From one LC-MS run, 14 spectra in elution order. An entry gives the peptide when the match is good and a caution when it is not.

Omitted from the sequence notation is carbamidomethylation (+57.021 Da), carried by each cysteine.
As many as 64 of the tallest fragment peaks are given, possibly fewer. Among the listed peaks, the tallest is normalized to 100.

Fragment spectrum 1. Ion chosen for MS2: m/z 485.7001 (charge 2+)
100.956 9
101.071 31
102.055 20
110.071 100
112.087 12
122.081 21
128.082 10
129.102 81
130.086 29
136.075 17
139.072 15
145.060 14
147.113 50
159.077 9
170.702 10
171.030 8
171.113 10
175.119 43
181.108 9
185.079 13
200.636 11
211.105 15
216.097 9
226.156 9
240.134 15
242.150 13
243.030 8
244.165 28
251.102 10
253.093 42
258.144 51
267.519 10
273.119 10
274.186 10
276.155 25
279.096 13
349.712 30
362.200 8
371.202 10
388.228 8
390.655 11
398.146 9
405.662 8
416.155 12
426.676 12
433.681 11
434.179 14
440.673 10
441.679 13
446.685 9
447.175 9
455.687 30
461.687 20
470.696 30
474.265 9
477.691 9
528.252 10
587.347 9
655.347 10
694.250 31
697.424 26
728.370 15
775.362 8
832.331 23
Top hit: HDYYDEK with an M+1 precursor (strong, 90%)
Theoretical neutral mass: 968.3876 Da; Precursor neutral mass: 969.386 Da (M+1 peak)
Peak identities: 102.055 [imm(E)], 110.071 [imm(H)], 129.102 [y(1)-H2O], 130.086 [y(1)-NH3], 136.075 [imm(Y)], 147.113 [y(1)], 253.093 [b(2)], 258.144 [y(2)-H2O], 276.155 [y(2)], 398.146 [b(3)-H2O], 416.155 [b(3)], 694.250 [b(5)], 832.331 [y(6)]

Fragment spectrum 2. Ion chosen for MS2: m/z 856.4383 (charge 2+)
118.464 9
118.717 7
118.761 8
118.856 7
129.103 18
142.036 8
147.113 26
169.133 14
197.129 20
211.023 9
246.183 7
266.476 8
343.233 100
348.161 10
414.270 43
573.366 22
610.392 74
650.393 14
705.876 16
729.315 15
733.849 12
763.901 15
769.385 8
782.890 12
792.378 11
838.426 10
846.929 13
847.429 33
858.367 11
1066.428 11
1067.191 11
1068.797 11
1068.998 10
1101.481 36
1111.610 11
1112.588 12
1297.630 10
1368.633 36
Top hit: ANDNGKEEKDPVAPVK with an M+1 precursor (very strong, 99%)
Theoretical neutral mass: 1709.8584 Da; Precursor neutral mass: 1710.862 Da (M+1 peak)
Peak identities: 129.103 [y(1)-H2O], 147.113 [y(1)], 169.133 [internal PV-CO], 197.129 [internal PV], 246.183 [y(2)], 343.233 [y(3)], 414.270 [y(4)], 610.392 [y(6)], 705.876 [y(13)++], 729.315 [b(7)], 782.890 [b(15)++], 846.929 [p-H2O++], 847.429 [p-NH3++], 858.367 [b(8)], 1101.481 [b(10)], 1111.610 [y(10)], 1368.633 [b(13)]

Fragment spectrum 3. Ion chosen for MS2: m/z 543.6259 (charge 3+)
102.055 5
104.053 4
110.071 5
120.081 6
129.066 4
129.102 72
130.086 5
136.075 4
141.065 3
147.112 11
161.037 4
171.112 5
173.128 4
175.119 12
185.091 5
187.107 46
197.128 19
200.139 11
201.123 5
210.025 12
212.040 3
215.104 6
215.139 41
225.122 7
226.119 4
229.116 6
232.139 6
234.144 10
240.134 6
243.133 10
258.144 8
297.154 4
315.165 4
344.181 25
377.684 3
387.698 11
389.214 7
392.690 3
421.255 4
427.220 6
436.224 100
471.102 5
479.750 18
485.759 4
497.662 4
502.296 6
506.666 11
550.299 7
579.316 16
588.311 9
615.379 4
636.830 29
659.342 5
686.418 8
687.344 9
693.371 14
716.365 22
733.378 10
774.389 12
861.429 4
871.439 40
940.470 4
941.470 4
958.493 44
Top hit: ELLDAKPQGGQGTVSK with an M+1 precursor (very strong, 99%)
Theoretical neutral mass: 1626.8577 Da; Precursor neutral mass: 1627.856 Da (M+1 peak)
Peak identities: 102.055 [a(1)], 129.102 [y(1)-H2O], 130.086 [y(1)-NH3], 147.112 [y(1)], 215.139 [a(2)], 225.122 [b(2)-H2O], 234.144 [y(2)], 240.134 [internal GTV-H2O], 243.133 [b(2)], 258.144 [internal GTV], 315.165 [internal DAK], 479.750 [y(10)++], 579.316 [y(12)++], 636.830 [y(13)++], 693.371 [y(14)++], 733.378 [y(8)], 941.470 [y(10)-NH3], 958.493 [y(10)]

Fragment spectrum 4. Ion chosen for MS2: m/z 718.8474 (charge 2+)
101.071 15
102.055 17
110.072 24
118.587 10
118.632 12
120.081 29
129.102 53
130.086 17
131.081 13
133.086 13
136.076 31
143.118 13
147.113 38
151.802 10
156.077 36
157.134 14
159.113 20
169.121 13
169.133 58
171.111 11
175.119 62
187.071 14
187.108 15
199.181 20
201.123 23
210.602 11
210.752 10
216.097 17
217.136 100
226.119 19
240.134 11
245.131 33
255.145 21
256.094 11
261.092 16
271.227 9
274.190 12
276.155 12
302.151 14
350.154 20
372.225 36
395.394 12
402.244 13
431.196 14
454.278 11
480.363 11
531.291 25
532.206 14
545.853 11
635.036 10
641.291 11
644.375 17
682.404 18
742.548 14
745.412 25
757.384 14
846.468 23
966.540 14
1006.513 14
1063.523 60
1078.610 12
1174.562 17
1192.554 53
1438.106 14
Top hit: LMEGCTTIQ(deam)QVR (strong, 90%); or LMEGCTTIQQ(deam)VR (very weak, 5%)
Theoretical neutral mass: 1435.6799 Da; Precursor neutral mass: 1435.680 Da
Peak identities for the leading candidate: 101.071 [imm(Q)], 102.055 [imm(E)], 175.119 [y(1)], 217.136 [a(2)], 245.131 [b(2)], 274.190 [y(2)], 402.244 [y(3)], 431.196 [b(4)], 531.291 [y(4)], 644.375 [y(5)], 745.412 [y(6)], 846.468 [y(7)], 1006.513 [y(8)], 1063.523 [y(9)], 1174.562 [y(10)-H2O], 1192.554 [y(10)]

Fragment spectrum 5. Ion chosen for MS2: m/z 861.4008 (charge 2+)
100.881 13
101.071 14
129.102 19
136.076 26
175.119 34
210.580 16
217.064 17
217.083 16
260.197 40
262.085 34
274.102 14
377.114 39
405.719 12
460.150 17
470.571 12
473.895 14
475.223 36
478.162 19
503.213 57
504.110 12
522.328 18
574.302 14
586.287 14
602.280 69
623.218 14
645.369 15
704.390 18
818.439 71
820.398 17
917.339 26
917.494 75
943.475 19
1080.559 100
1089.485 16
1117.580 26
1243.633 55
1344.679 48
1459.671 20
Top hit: M(ox)NDTYYVNSETVLR with an M+1 precursor (very strong, 99%)
Theoretical neutral mass: 1719.7774 Da; Precursor neutral mass: 1720.787 Da (M+1 peak)
Peak identities: 136.076 [imm(Y)], 175.119 [y(1)], 217.083 [internal DT], 262.085 [b(2)], 377.114 [b(3)], 460.150 [b(4)-H2O], 478.162 [b(4)], 623.218 [b(5)-H2O], 704.390 [y(6)], 818.439 [y(7)], 917.494 [y(8)], 1080.559 [y(9)], 1243.633 [y(10)], 1344.679 [y(11)]

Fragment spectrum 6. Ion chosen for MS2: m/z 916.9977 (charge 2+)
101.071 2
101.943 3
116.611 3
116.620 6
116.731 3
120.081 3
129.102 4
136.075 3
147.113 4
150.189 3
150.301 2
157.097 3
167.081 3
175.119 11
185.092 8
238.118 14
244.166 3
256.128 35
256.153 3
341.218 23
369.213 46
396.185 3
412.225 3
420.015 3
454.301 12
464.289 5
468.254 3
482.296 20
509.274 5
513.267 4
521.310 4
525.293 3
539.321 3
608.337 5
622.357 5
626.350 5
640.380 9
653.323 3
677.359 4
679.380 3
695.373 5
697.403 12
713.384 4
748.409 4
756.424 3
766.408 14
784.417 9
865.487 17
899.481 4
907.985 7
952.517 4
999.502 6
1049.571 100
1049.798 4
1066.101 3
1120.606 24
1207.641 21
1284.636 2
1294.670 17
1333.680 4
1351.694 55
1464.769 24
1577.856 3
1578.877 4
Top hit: PSALLGSSAPSPAGPPSALR (very strong, 99%)
Theoretical neutral mass: 1831.9792 Da; Precursor neutral mass: 1831.981 Da
Peak identities: 157.097 [a(2)], 167.081 [b(2)-H2O], 175.119 [y(1)], 185.092 [b(2)], 238.118 [b(3)-H2O], 256.128 [b(3)], 341.218 [a(4)], 369.213 [b(4)], 454.301 [a(5)], 464.289 [b(5)-H2O], 468.254 [y(10)-NH3++], 482.296 [b(5)], 521.310 [b(6)-H2O], 525.293 [y(11)++], 539.321 [b(6)], 608.337 [b(7)-H2O], 626.350 [b(7)], 640.380 [y(6)], 679.380 [y(7)-H2O], 695.373 [b(8)-H2O], 697.403 [y(7)], 713.384 [b(8)], 756.424 [a(9)], 766.408 [b(9)-H2O], 784.417 [b(9)], 865.487 [y(9)], 907.985 [p-H2O++], 952.517 [y(10)], 1049.571 [y(11)], 1120.606 [y(12)], 1207.641 [y(13)], 1294.670 [y(14)], 1333.680 [y(15)-H2O], 1351.694 [y(15)], 1464.769 [y(16)], 1577.856 [y(17)]

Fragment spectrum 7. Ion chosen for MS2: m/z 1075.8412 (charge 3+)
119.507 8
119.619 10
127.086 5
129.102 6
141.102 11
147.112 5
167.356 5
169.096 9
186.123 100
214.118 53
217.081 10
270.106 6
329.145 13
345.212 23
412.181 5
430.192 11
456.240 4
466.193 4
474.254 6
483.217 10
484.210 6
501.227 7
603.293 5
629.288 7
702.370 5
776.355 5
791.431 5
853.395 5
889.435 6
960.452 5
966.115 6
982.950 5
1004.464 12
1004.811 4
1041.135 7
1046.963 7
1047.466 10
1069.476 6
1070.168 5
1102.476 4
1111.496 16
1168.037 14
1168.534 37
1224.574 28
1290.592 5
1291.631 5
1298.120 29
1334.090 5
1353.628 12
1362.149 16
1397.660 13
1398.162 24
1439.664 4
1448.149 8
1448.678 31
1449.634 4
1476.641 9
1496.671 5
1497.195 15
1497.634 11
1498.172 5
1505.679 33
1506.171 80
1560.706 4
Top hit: NVDTAQFLLEEEETKGESKDEEVEEPTK with an M+2 precursor (very strong, 99%)
Theoretical neutral mass: 3222.4940 Da; Precursor neutral mass: 3224.502 Da (M+2 peak)
Peak identities: 129.102 [y(1)-H2O], 147.112 [y(1)], 186.123 [a(2)], 214.118 [b(2)], 217.081 [internal DT], 329.145 [b(3)], 345.212 [y(3)], 412.181 [b(4)-H2O], 430.192 [b(4)], 456.240 [y(4)-H2O], 474.254 [y(4)], 483.217 [b(5)-H2O], 484.210 [b(5)-NH3], 501.227 [b(5)], 603.293 [y(5)], 629.288 [b(6)], 702.370 [y(6)], 776.355 [b(7)], 853.395 [y(15)++], 889.435 [b(8)], 960.452 [y(8)], 1046.963 [y(18)++], 1047.466 [y(18)++ isotope], 1069.476 [p-NH3+++], 1102.476 [y(19)-H2O++], 1111.496 [y(19)++], 1168.037 [y(20)++], 1168.534 [y(20)++ isotope], 1224.574 [y(21)++], 1290.592 [y(11)], 1298.120 [y(22)++], 1353.628 [y(23)-NH3++], 1362.149 [y(23)++], 1397.660 [y(24)++], 1398.162 [y(24)++ isotope], 1439.664 [y(25)-NH3++], 1476.641 [y(13)], 1496.671 [y(26)-H2O++], 1497.195 [y(26)-NH3++], 1505.679 [y(26)++], 1506.171 [y(26)++ isotope]

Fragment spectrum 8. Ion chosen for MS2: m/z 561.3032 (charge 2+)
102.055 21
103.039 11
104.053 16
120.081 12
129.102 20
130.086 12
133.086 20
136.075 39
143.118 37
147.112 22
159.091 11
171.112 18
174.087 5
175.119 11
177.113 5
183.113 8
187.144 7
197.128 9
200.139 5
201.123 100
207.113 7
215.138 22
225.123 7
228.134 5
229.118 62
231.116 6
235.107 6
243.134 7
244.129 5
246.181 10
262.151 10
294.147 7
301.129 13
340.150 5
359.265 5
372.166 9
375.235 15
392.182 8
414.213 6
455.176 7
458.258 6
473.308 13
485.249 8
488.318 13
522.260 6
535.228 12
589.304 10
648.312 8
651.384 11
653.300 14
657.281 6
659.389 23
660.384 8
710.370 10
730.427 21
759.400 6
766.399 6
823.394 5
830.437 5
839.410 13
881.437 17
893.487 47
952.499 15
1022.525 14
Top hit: VEYAWNIVK (very strong, 99%)
Theoretical neutral mass: 1120.5917 Da; Precursor neutral mass: 1120.592 Da
Peak identities: 102.055 [imm(E)], 129.102 [y(1)-H2O], 130.086 [y(1)-NH3], 136.075 [imm(Y)], 147.112 [y(1)], 159.091 [imm(W)], 200.139 [internal NI-CO], 201.123 [a(2)], 207.113 [internal YA-CO], 228.134 [internal NI], 229.118 [b(2)], 235.107 [internal YA], 246.181 [y(2)], 301.129 [internal WN], 359.265 [y(3)], 372.166 [internal AWN], 392.182 [b(3)], 414.213 [internal WNI], 473.308 [y(4)], 485.249 [internal AWNI], 535.228 [internal YAWN], 659.389 [y(5)], 730.427 [y(6)], 893.487 [y(7)], 1022.525 [y(8)]

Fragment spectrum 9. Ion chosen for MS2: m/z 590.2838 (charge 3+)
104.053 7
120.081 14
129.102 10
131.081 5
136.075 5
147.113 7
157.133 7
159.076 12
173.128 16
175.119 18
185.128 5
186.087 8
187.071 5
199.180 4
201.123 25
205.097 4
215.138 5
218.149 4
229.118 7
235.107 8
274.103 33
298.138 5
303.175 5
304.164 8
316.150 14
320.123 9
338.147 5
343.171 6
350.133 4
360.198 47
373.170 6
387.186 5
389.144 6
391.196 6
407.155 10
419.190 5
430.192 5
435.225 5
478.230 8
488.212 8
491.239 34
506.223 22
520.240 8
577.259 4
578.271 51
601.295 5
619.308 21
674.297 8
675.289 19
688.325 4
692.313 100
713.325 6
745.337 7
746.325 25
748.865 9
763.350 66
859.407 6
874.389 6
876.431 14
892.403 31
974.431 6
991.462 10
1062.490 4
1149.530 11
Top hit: ISDFGVSADLANSMGQR with an M+1 precursor (very strong, 99%)
Theoretical neutral mass: 1766.8257 Da; Precursor neutral mass: 1767.830 Da (M+1 peak)
Peak identities: 104.053 [imm(M)], 120.081 [imm(F)], 131.081 [internal SA-CO], 157.133 [internal LA-CO], 159.076 [internal SA], 173.128 [a(2)], 175.119 [y(1)], 185.128 [internal LA], 186.087 [internal AN], 187.071 [internal AD], 201.123 [b(2)], 205.097 [internal FG], 229.118 [internal DL], 274.103 [internal SAD], 298.138 [b(3)-H2O], 303.175 [y(2)], 304.164 [internal FGV], 316.150 [b(3)], 320.123 [internal DFG], 338.147 [y(6)-NH3++], 343.171 [y(3)-NH3], 350.133 [internal SDF], 360.198 [y(3)], 373.170 [y(7)-H2O++], 387.186 [internal SADL], 391.196 [internal FGVS], 407.155 [internal SDFG], 419.190 [internal DFGV], 491.239 [y(4)], 520.240 [b(5)], 578.271 [y(5)], 601.295 [b(6)-H2O], 619.308 [b(6)], 674.297 [y(6)-H2O], 675.289 [y(6)-NH3], 688.325 [b(7)-H2O], 692.313 [y(6)], 745.337 [y(7)-H2O], 746.325 [y(7)-NH3], 763.350 [y(7)], 859.407 [y(8)-NH3], 874.389 [b(9)-H2O], 876.431 [y(8)], 892.403 [b(9)], 974.431 [y(9)-NH3], 991.462 [y(9)], 1062.490 [y(10)], 1149.530 [y(11)]

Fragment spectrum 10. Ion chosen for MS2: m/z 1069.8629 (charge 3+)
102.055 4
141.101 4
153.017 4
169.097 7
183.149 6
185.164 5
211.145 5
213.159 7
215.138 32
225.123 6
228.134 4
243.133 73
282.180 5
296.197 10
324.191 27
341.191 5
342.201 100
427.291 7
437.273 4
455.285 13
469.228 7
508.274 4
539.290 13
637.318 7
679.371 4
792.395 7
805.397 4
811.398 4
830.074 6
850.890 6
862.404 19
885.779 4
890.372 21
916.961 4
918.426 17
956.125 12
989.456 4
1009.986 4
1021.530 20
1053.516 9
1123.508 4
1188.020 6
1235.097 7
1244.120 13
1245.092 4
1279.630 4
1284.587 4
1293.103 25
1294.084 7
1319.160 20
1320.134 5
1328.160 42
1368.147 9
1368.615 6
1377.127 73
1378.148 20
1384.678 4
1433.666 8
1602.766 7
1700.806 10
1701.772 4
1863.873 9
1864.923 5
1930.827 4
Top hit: EIVLPAPIEESVTEPEVEKEVPSS(ph)PTHGK (strong, 85%); or EIVLPAPIEESVTEPEVEKEVPS(ph)SPTHGK (very weak, 15%)
Theoretical neutral mass: 3206.5636 Da; Precursor neutral mass: 3206.567 Da
Peak identities for the leading candidate: 102.055 [a(1)], 141.101 [internal PA-CO], 169.097 [internal PA], 183.149 [internal LP-CO], 185.164 [internal IV-CO], 211.145 [internal LP], 213.159 [internal IV], 215.138 [a(2)], 225.123 [b(2)-H2O], 243.133 [b(2)], 282.180 [internal LPA], 324.191 [b(3)-H2O], 341.191 [y(3)], 342.201 [b(3)], 427.291 [a(4)], 437.273 [b(4)-H2O], 455.285 [b(4)], 469.228 [internal PIEE], 508.274 [internal PAPIE], 539.290 [y(5)], 637.318 [internal PAPIEE], 792.395 [y(8)-H3PO4], 850.890 [y(15)++], 890.372 [y(8)], 916.961 [y(17)-H3PO4++], 956.125 [y(26)+++], 989.456 [y(9)], 1009.986 [y(19)-H3PO4++], 1123.508 [y(20)++], 1188.020 [y(21)++], 1244.120 [y(23)-H3PO4++], 1279.630 [y(24)-H3PO4++], 1284.587 [y(23)-NH3++], 1293.103 [y(23)++], 1328.160 [y(25)-H3PO4++], 1368.147 [y(25)-H2O++], 1368.615 [y(25)-NH3++], 1377.127 [y(25)++], 1384.678 [y(26)-H3PO4++], 1433.666 [y(26)++], 1700.806 [y(15)]

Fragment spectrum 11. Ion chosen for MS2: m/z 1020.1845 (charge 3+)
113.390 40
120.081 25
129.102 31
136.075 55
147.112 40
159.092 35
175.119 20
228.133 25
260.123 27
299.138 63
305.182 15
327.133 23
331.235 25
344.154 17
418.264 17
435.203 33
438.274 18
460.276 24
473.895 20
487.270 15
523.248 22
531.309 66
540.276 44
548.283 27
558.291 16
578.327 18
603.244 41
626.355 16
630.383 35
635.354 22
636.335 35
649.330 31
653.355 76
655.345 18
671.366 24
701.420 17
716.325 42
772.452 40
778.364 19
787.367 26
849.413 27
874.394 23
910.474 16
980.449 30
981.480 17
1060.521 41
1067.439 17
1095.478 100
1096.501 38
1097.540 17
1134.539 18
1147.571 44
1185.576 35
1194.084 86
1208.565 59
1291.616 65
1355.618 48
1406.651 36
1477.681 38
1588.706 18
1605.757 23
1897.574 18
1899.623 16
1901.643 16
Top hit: LNTGATIPAVGLGTWQADGSSCQAAVAEALK with an M+1 precursor (very strong, 99%)
Theoretical neutral mass: 3056.5237 Da; Precursor neutral mass: 3057.532 Da (M+1 peak)
Peak identities: 129.102 [y(1)-H2O], 147.112 [y(1)], 159.092 [imm(W)], 228.133 [b(2)], 331.235 [y(3)], 344.154 [internal NTGA], 460.276 [y(4)], 531.309 [y(5)], 540.276 [b(6)-H2O], 558.291 [b(6)], 630.383 [y(6)], 653.355 [b(7)-H2O], 671.366 [b(7)], 701.420 [y(7)], 772.452 [y(8)], 1060.521 [y(21)++], 1147.571 [y(11)], 1185.576 [y(24)-NH3++], 1194.084 [y(24)++], 1291.616 [y(13)], 1406.651 [y(14)], 1477.681 [y(15)], 1588.706 [y(16)-NH3], 1605.757 [y(16)]

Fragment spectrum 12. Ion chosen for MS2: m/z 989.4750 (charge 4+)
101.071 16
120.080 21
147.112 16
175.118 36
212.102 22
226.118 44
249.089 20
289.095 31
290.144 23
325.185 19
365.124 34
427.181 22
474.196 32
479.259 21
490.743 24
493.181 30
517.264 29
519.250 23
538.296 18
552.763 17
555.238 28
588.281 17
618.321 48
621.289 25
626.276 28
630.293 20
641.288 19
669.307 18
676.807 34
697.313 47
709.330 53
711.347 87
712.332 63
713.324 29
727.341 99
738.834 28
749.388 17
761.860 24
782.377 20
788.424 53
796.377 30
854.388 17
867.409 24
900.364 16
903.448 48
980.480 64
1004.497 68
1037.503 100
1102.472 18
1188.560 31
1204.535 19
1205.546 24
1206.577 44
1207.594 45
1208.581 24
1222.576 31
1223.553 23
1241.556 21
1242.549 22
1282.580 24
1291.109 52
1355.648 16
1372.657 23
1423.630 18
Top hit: GFCQPNNVLQTLPSGALSCVNTDGTNGLGPTAGTMQFK with an M+2 precursor (weak, 45%); or GFCQPNNVLQTLPSGALSCVNTDGTN(deam)GLGPTAGTMQFK with an M+1 precursor (very weak, 10%); or something unlisted (weak, 45%)
Precursor neutral mass: 3953.871 Da (M+2 peak)
Peak identities for the leading candidate: 101.071 [imm(Q)], 120.080 [imm(F)], 147.112 [y(1)], 325.185 [internal GLGP], 365.124 [b(3)], 490.743 [y(9)++], 493.181 [b(4)], 519.250 [y(10)++], 538.296 [internal PNNVL], 711.347 [y(6)], 782.377 [y(7)], 900.364 [b(8)-NH3], 980.480 [y(9)], 1037.503 [y(10)], 1207.594 [y(12)], 1241.556 [b(11)-H2O], 1242.549 [b(11)-NH3], 1282.580 [y(26)-NH3++], 1291.109 [y(26)++], 1355.648 [b(12)-NH3], 1372.657 [b(12)]

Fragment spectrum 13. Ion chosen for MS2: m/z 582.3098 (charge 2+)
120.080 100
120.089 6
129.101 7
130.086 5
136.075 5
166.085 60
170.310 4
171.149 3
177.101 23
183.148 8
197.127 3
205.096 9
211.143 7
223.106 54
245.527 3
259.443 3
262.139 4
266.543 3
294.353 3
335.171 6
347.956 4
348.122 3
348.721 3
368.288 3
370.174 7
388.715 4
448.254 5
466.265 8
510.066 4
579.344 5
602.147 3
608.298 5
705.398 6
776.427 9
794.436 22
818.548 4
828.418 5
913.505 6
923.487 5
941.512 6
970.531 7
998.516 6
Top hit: LPPGTIGSAFGF (very strong, 99%)
Theoretical neutral mass: 1162.6023 Da; Precursor neutral mass: 1162.605 Da
Peak identities: 120.080 [imm(F)], 166.085 [y(1)], 183.148 [a(2)], 205.096 [y(2)-H2O], 211.143 [b(2)], 223.106 [y(2)], 370.174 [y(3)], 448.254 [b(5)-H2O], 466.265 [b(5)], 579.344 [b(6)], 776.427 [b(9)-H2O], 794.436 [b(9)], 913.505 [a(10)], 923.487 [b(10)-H2O], 941.512 [b(10)], 970.531 [a(11)], 998.516 [b(11)]

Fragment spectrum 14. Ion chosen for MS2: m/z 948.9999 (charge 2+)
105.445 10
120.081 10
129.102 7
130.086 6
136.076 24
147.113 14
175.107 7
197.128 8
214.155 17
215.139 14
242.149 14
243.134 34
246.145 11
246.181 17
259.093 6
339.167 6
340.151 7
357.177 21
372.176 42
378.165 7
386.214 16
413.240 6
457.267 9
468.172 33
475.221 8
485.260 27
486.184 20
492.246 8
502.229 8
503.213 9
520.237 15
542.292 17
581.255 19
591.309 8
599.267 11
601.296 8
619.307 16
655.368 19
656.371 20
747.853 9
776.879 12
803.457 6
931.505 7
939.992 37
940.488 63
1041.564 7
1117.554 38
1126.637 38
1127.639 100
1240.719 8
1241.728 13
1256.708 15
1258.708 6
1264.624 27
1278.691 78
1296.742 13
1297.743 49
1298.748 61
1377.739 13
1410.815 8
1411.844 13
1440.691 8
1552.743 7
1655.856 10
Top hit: QLDYVPATISALEEVVK with a sodium ion in place of a proton (+21.982 Da); the site is not settled (weak, 40%); or something unlisted (weak, 60%)
Precursor neutral mass: 1895.985 Da
Peak identities: 129.102 [y(1)-H2O], 130.086 [y(1)-NH3], 136.076 [imm(Y)], 147.113 [y(1)], 214.155 [a(2)], 242.149 [b(2)], 246.181 [y(2)], 339.167 [b(3)-H2O], 340.151 [b(3)-NH3], 357.177 [b(3)], 378.165 [internal DYV], 457.267 [y(4)-NH3], 475.221 [internal DYVP], 492.246 [a(4)], 502.229 [b(4)-H2O], 503.213 [b(4)-NH3], 520.237 [b(4)], 591.309 [a(5)], 601.296 [b(5)-H2O], 619.307 [b(5)], 939.992 [p-H2O++], 940.488 [p-NH3++], 1278.691 [y(12)], 1377.739 [y(13)], 1552.743 [b(14)], 1655.856 [y(15)]

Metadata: The sample is from Marchantia polymorpha. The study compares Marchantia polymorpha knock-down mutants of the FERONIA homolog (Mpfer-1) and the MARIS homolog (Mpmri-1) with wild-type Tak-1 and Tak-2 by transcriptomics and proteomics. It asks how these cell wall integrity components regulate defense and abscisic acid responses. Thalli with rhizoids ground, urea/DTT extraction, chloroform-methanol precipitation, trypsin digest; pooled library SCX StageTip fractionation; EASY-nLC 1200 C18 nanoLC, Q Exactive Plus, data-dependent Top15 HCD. The digesting enzyme was trypsin. Spectra were recorded on Q Exactive Plus using HCD fragmentation.